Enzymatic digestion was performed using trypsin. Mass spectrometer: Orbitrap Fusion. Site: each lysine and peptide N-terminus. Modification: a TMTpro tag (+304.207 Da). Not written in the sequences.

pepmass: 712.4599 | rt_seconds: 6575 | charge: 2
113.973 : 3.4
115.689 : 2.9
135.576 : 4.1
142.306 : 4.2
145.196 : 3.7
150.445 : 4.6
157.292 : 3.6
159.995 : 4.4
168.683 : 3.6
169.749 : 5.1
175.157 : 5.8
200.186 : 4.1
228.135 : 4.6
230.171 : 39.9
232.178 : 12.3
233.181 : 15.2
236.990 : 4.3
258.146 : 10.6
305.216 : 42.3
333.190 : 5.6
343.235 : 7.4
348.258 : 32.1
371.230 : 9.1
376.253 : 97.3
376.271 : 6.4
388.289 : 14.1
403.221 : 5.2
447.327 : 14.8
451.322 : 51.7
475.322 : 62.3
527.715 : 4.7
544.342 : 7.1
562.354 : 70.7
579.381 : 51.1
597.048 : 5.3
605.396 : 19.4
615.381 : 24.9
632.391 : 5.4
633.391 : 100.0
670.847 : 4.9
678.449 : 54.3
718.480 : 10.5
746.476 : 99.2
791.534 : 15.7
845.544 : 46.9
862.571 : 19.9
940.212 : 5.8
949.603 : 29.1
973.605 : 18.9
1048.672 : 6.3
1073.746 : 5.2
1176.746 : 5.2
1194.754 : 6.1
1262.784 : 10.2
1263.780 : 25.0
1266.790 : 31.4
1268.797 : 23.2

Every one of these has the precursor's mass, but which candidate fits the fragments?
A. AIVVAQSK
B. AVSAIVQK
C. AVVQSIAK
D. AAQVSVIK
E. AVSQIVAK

B. The matched b and y ions number 4 for A, 14 for B, 6 for C, 4 for D and 8 for E.

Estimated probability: 99%
Fragment matches: 633.39 b4, 746.48 b5, 376.25 b1, 562.35 b3, 475.32 b2, 678.45 y3, 451.32 y1, 579.38 y2, 845.54 b6, 305.22 cleaved tag, 348.26 a1, 949.60 y6, 615.38 b4-H2O, 862.57 y5, 605.40 a4, 973.61 b7, 791.53 y4, 447.33 a2, 258.15 int. VSA, 718.48 a5, 371.23 int. VSAI, 544.34 b3-H2O, 1048.67 y7, 228.14 int. VQ